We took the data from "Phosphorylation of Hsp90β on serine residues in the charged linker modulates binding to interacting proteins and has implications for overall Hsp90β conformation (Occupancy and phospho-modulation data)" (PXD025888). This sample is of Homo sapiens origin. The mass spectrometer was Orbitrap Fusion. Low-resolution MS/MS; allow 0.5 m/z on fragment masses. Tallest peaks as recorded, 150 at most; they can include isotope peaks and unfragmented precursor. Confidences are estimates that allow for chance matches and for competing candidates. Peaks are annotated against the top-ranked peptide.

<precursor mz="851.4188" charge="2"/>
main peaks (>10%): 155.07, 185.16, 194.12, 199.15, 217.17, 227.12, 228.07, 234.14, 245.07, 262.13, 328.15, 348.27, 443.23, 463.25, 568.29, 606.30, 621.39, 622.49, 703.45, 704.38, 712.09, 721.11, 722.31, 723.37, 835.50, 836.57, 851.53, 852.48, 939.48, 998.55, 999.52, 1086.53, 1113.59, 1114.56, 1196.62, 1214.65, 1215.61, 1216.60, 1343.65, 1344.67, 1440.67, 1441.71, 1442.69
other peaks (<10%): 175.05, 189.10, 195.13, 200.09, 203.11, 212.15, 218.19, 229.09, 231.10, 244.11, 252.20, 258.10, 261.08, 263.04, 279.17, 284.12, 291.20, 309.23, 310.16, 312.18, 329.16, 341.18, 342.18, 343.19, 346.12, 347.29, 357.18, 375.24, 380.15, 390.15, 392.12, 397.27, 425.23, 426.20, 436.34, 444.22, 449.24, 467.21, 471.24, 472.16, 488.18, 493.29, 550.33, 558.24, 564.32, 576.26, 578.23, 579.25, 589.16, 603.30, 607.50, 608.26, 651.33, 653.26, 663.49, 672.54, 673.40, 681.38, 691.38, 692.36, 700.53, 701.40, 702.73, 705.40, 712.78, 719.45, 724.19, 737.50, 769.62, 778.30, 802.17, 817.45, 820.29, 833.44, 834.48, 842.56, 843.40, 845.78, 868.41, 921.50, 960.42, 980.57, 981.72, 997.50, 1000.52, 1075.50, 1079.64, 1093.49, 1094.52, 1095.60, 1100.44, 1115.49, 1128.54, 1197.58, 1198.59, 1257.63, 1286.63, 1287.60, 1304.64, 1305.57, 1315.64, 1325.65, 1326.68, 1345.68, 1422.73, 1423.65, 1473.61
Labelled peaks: 155.07 [y1 +K(+8.01)] | 291.20 [y2 +K(+8.01)] | 348.27 [y3 +G] | 463.25 [y4 +D] | 564.32 [y5 +T] | 621.39 [y6 +G] | 835.50 [y8 +LT] | 998.55 [y9 +Y] | 1113.59 [y10 +D] | 1214.65 [y11 +T] | 1343.65 [y12 +E] | 1440.67 [y13 +P] | 721.11 [y13 2+] | 262.13 [b2 +FN] | 488.18 [b4 +PE] | 817.45 [y8-H2O] | 1196.62 [y11-H2O] | 1325.65 [y12-H2O] | 1422.73 [y13-H2O] | 712.09 [y13-H2O 2+] | 244.11 [b2-H2O] | 245.07 [b2-NH3] | 341.18 [b3-H2O] | 342.18 [b3-NH3] | 471.24 [b4-NH3] | 234.14 [a2] | 622.49 [y6 M+1] | 836.57 [y8 M+1] | 999.52 [y9 M+1] | 1114.56 [y10 M+1] | 1215.61 [y11 M+1] | 1344.67 [y12 M+1] | 1441.71 [y13 M+1]
Candidates, best first: {"FNPETDYLTGTDGK(+8.01)K(+8.01)": 0.99}
Elemental formula: C62[13C]12H112N14[15N]4O27; Mass error: +0.1 ppm; Explained intensity: 42%; From protein: Aconitate hydratase, mitochondrial (ACO2, Q99798); Taxon: Homo sapiens; Residues whose order the peaks leave open: F1-N2, L8-T9